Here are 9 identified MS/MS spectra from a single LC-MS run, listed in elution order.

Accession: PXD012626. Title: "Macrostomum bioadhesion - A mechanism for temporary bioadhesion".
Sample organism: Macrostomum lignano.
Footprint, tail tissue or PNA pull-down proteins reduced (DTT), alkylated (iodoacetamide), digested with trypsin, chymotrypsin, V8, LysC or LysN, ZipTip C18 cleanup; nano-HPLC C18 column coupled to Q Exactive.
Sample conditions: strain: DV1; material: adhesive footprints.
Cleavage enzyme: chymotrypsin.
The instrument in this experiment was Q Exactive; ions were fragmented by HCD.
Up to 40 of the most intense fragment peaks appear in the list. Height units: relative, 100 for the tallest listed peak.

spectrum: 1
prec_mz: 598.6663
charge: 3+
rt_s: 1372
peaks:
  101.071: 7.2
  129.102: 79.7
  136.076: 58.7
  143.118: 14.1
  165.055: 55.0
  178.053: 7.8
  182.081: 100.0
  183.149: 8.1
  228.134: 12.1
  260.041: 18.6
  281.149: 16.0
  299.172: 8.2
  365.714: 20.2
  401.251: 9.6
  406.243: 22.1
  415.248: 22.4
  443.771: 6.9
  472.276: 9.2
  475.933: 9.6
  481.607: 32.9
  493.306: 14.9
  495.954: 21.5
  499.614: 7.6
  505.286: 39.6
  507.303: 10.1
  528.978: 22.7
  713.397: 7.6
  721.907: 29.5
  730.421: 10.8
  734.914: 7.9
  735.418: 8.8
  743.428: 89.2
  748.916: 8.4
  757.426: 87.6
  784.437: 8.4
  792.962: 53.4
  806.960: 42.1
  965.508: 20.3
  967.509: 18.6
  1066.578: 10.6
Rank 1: KRDTTKVTERVQAVY (fairly high, 90%)
Molecular formula: C77H132N24O25; Calculated mass: 1792.9795 Da; Neutral mass: 1792.977 Da
Fragment assignments: 101.071 is imm(Q) | 136.076 is imm(Y) | 182.081 is y1 | 228.134 is internal VQ | 281.149 is y2 | 299.172 is internal VQA | 365.714 is b6²⁺ | 406.243 is b7-H2O²⁺ | 415.248 is b7²⁺ | 713.397 is b6-NH3 | 721.907 is b12²⁺ | 730.421 is b6 | 735.418 is y6 | 748.916 is b13-NH3²⁺ | 757.426 is b13²⁺ | 806.960 is b14²⁺ | 965.508 is y8

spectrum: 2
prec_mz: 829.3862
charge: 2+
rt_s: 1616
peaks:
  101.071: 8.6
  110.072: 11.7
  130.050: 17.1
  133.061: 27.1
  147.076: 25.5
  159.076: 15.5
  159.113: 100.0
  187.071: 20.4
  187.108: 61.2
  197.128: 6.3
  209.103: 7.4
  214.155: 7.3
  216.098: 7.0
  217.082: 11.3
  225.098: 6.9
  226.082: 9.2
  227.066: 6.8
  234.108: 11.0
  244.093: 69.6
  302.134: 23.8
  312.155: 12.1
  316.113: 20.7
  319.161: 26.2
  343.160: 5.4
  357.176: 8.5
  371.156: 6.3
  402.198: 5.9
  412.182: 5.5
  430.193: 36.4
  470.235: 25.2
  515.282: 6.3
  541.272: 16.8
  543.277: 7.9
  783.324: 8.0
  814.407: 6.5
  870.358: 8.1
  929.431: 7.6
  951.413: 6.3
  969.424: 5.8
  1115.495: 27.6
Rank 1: SVDQIGEDSSVAHSVQ (fairly high, 95%)
Molecular formula: C67H108N20O29; Calculated mass: 1656.7591 Da; Neutral mass: 1656.758 Da
Fragment assignments: 101.071 is imm(Q) | 110.072 is imm(H) | 130.050 is y1-NH3 | 147.076 is y1 | 159.076 is internal GE-CO | 159.113 is a2 | 187.071 is internal GE | 187.108 is b2 | 209.103 is internal AH | 216.098 is internal DQ-CO | 225.098 is internal HS | 244.093 is internal DQ | 302.134 is b3 | 343.160 is internal VDQ | 357.176 is internal DQI | 402.198 is a4 | 412.182 is b4-H2O | 430.193 is b4 | 470.235 is y4 | 515.282 is a5 | 541.272 is y5 | 543.277 is b5 | 814.407 is y8 | 929.431 is y9 | 1115.495 is y11

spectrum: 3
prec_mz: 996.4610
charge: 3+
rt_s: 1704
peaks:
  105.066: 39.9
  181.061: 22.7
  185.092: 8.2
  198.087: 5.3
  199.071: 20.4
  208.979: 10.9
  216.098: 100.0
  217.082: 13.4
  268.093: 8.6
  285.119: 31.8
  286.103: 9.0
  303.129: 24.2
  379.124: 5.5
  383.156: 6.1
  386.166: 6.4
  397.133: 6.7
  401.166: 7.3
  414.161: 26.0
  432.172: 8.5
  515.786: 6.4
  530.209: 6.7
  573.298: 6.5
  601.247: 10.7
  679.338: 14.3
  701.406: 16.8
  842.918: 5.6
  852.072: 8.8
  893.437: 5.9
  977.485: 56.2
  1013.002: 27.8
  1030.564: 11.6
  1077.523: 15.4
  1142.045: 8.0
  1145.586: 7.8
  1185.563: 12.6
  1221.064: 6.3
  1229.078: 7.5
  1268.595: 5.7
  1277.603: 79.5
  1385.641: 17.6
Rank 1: SQSEPSSEEAPATAQQPDDLTDEQRRL at M+2 (high, 99%)
Molecular formula: C120H193N37O52; Calculated mass: 2984.3595 Da; Neutral mass: 2986.361 Da (M+2 peak)
Fragment assignments: 185.092 is internal PS | 198.087 is b2-H2O | 199.071 is b2-NH3 | 216.098 is b2 | 217.082 is internal SE | 285.119 is b3-H2O | 286.103 is b3-NH3 | 303.129 is b3 | 401.166 is internal SEPS | 414.161 is b4-H2O | 432.172 is b4 | 515.786 is y8²⁺ | 530.209 is internal PSSEE | 573.298 is y9²⁺ | 601.247 is internal PSSEEA | 679.338 is y11²⁺ | 701.406 is y5 | 842.918 is y14²⁺ | 893.437 is y15²⁺ | 977.485 is y17²⁺ | 1013.002 is y18²⁺ | 1030.564 is y8 | 1077.523 is y19²⁺ | 1142.045 is y20²⁺ | 1145.586 is y9 | 1185.563 is y21²⁺ | 1229.078 is y22²⁺ | 1268.595 is y23-H2O²⁺ | 1277.603 is y23²⁺ | 1385.641 is y25²⁺

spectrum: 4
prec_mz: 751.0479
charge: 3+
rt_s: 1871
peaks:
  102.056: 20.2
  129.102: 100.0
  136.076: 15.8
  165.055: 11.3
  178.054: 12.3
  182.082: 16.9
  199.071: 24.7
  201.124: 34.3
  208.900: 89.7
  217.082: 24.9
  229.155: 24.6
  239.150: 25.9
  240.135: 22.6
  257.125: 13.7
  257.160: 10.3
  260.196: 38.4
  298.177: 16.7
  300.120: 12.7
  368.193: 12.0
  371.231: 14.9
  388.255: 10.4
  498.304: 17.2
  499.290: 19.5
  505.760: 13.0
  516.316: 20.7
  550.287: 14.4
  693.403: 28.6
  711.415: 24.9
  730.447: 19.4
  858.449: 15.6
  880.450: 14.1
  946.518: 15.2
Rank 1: EVNRVIM[Oxidation]TSEESETIQQKL at M+1 (fairly high, 90%)
Molecular formula: C93H160N26O36S; Calculated mass: 2249.1209 Da; Neutral mass: 2250.122 Da (M+1 peak)
Fragment assignments: 102.056 is a1 | 201.124 is a2 | 260.196 is y2 | 371.231 is y3-NH3 | 388.255 is y3 | 498.304 is y4-H2O | 499.290 is y4-NH3 | 516.316 is y4 | 693.403 is b6-H2O | 711.415 is b6 | 730.447 is y6 | 858.449 is b7 | 946.518 is y8

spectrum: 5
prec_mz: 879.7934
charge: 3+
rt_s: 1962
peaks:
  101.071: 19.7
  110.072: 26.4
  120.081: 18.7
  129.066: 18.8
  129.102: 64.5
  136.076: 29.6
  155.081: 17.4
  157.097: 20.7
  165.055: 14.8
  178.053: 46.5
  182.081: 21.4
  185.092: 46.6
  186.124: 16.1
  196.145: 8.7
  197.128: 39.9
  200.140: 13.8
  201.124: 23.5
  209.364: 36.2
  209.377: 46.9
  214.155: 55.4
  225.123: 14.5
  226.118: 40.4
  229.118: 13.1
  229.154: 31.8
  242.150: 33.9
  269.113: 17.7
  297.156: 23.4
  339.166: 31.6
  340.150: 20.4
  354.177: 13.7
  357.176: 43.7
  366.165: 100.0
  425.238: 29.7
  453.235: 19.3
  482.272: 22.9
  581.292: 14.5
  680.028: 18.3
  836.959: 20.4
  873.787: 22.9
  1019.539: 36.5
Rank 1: QLDIEPQAGKPEITIVRSSAHPSY at M+1 (fairly high, 90%)
Molecular formula: C116H186N32O38; Calculated mass: 2635.3606 Da; Neutral mass: 2636.358 Da (M+1 peak)
Fragment assignments: 101.071 is a1 | 110.072 is imm(H) | 129.066 is internal AG | 136.076 is imm(Y) | 157.097 is internal PS-CO | 182.081 is y1 | 185.092 is internal PS | 186.124 is internal GK | 201.124 is internal LD-CO | 214.155 is a2 | 225.123 is b2-NH3 | 226.118 is internal PQ | 229.118 is internal LD | 242.150 is b2 | 269.113 is y2 | 297.156 is internal PQA | 339.166 is b3-H2O | 340.150 is b3-NH3 | 354.177 is internal PQAG | 357.176 is b3 | 366.165 is y3 | 453.235 is b4-NH3 | 482.272 is internal PQAGK | 581.292 is b5-H2O | 873.787 is precursor-NH3³⁺ | 1019.539 is y19²⁺

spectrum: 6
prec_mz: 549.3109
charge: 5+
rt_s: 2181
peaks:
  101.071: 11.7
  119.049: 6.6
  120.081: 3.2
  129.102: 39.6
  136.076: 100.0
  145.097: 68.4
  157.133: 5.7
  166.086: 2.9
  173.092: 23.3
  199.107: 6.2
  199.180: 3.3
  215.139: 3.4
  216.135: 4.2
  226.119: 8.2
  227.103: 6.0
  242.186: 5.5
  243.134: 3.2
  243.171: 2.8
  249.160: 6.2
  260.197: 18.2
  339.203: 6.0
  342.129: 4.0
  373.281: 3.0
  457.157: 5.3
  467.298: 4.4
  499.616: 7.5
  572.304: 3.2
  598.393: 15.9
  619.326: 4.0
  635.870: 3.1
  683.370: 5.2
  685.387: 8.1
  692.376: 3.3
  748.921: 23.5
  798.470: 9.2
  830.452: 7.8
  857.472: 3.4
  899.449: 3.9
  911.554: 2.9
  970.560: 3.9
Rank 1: TAINSKLEIIYPEDDSKKVPQIKL (fairly high, 90%)
Molecular formula: C124H208N30O39; Calculated mass: 2741.5215 Da; Neutral mass: 2741.518 Da
Fragment assignments: 101.071 is imm(Q) | 136.076 is imm(Y) | 145.097 is a2 | 173.092 is b2 | 199.107 is internal PE-CO | 215.139 is internal LE-CO | 216.135 is internal SK | 226.119 is internal PQ | 227.103 is internal PE | 242.186 is y2-H2O | 243.134 is internal LE | 243.171 is y2-NH3 | 260.197 is y2 | 339.203 is internal PQI | 342.129 is internal PED | 373.281 is y3 | 457.157 is internal PEDD | 467.298 is internal PQIK | 499.616 is y13³⁺ | 598.393 is y5 | 635.870 is y11²⁺ | 748.921 is y13²⁺ | 830.452 is y14²⁺ | 857.472 is b8 | 970.560 is b9

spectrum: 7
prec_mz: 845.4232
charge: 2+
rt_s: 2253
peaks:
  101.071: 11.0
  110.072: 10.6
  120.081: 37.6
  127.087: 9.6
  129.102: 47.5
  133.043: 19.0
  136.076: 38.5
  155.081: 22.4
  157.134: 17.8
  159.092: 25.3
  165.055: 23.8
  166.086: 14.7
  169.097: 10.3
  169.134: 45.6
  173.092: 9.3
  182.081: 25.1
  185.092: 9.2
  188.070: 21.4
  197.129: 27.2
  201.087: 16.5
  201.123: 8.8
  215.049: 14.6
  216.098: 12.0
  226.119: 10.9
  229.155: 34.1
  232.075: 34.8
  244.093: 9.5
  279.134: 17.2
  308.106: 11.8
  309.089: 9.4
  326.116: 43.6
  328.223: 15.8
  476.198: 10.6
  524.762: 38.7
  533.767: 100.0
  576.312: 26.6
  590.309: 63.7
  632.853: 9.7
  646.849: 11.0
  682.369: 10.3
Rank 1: EAVSSRIHADLIAC[Carbamidomethyl]F at M+1 (fairly high, 90%)
Molecular formula: C73H117N21O23S; Calculated mass: 1687.8352 Da; Neutral mass: 1688.832 Da (M+1 peak)
Fragment assignments: 110.072 is imm(H) | 120.081 is imm(F) | 133.043 is imm(C(cam)) | 166.086 is y1 | 173.092 is a2 | 201.087 is b2 | 308.106 is y2-H2O | 326.116 is y2 | 524.762 is b10-H2O²⁺ | 533.767 is b10²⁺ | 590.309 is b11²⁺ | 646.849 is b12²⁺ | 682.369 is b13²⁺

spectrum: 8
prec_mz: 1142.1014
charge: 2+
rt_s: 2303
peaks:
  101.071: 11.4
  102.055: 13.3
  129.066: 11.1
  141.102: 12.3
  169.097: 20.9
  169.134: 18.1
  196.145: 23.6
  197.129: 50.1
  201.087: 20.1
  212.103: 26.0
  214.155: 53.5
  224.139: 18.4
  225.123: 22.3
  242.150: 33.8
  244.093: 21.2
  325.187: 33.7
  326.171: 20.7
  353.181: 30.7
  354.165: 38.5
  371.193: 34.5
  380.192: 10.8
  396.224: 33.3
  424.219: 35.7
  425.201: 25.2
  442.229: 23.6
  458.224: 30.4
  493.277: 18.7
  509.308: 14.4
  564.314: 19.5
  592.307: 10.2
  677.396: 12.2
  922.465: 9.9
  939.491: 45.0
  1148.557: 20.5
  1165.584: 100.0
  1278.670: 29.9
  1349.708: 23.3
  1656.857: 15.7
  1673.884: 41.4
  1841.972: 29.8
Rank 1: QIEAPAPNLALPEPRDIPVEN (fairly high, 90%)
Molecular formula: C101H163N27O33; Calculated mass: 2282.1907 Da; Neutral mass: 2282.188 Da
Fragment assignments: 101.071 is a1 | 102.055 is imm(E) | 141.102 is internal AP-CO | 169.097 is internal AP | 169.134 is internal PV-CO | 197.129 is internal PV | 201.087 is internal EA | 212.103 is internal PN | 214.155 is a2 | 224.139 is b2-H2O | 225.123 is b2-NH3 | 242.150 is b2 | 244.093 is y2-H2O | 325.187 is internal PNL | 326.171 is internal DIP | 353.181 is b3-H2O | 354.165 is b3-NH3 | 371.193 is b3 | 380.192 is internal PAPN | 396.224 is internal APNL | 424.219 is b4-H2O | 425.201 is b4-NH3 | 442.229 is b4 | 458.224 is y4 | 493.277 is internal PAPNL | 509.308 is internal PNLAL | 564.314 is internal PAPNLA | 592.307 is b6-H2O | 922.465 is y8-NH3 | 939.491 is y8 | 1148.557 is y10-NH3 | 1165.584 is y10 | 1278.670 is y11 | 1349.708 is y12 | 1656.857 is y15-NH3 | 1673.884 is y15 | 1841.972 is y17

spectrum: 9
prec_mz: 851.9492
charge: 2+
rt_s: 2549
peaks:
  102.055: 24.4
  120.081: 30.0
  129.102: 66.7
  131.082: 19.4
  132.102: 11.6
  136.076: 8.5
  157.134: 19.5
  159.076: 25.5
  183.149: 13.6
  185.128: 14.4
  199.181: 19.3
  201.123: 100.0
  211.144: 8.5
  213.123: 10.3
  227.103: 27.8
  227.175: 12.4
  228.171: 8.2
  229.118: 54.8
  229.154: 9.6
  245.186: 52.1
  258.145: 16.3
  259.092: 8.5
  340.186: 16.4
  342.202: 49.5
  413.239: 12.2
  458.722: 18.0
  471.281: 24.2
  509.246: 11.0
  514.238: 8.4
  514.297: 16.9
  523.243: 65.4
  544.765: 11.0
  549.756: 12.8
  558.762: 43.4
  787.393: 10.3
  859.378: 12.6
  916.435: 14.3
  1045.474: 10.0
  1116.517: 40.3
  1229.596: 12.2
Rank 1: SAVKGAGTDEEAIIDIL at M+1 (high, 99%)
Molecular formula: C73H124N18O28; Calculated mass: 1700.8832 Da; Neutral mass: 1701.884 Da (M+1 peak)
Fragment assignments: 102.055 is imm(E) | 131.082 is a2 | 132.102 is y1 | 157.134 is internal AI-CO | 159.076 is b2 | 185.128 is internal AI | 201.123 is internal ID-CO | 227.175 is y2-H2O | 228.171 is internal VK | 229.118 is internal ID | 245.186 is y2 | 258.145 is b3 | 259.092 is internal EE | 342.202 is y3-H2O | 413.239 is internal AIID | 458.722 is b10²⁺ | 514.238 is b11-H2O²⁺ | 514.297 is b6 | 523.243 is b11²⁺ | 549.756 is b12-H2O²⁺ | 558.762 is b12²⁺ | 787.393 is b9 | 916.435 is b10 | 1045.474 is b11 | 1116.517 is b12 | 1229.596 is b13